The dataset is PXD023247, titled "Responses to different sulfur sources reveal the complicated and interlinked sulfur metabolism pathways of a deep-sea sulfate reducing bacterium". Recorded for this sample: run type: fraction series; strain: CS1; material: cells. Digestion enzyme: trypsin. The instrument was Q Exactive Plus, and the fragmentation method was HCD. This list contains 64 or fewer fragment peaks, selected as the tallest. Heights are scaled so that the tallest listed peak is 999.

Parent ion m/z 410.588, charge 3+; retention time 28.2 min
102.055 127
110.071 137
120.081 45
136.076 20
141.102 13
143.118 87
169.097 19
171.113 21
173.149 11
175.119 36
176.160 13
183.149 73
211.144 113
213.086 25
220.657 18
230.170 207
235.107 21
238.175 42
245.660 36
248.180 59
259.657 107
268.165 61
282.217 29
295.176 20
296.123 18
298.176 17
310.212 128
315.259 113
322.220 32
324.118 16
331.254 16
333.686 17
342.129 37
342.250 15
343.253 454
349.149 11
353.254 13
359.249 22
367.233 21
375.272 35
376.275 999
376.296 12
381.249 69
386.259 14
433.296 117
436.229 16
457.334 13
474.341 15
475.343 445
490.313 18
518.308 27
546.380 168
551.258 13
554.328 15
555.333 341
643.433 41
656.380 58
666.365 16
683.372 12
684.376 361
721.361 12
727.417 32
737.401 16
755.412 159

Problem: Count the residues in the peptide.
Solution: Length: 7 residues.

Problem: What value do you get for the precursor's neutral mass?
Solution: 1228.742 Da = 3 × (m/z − 1.00728).

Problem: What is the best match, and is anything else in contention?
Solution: [TMT6plex]-IPDEAVK[TMT6plex]
ID confidence: 95%

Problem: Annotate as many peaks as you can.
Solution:
y1: 376.275
y2: 475.343
y2++: 238.175
y3: 546.380
b1: 343.253
b3: 555.333
b4: 684.376
b5: 755.412
y1-NH3: 359.249
y2-H2O: 457.334
b4-H2O: 666.365
b5-H2O: 737.401
a1: 315.259
a4: 656.380
a5: 727.417
AV-CO internal: 143.118
AV internal: 171.113
PD internal: 213.086
PDE-H2O internal: 324.118
PDE internal: 342.129
E immonium: 102.055
intact tag: 230.170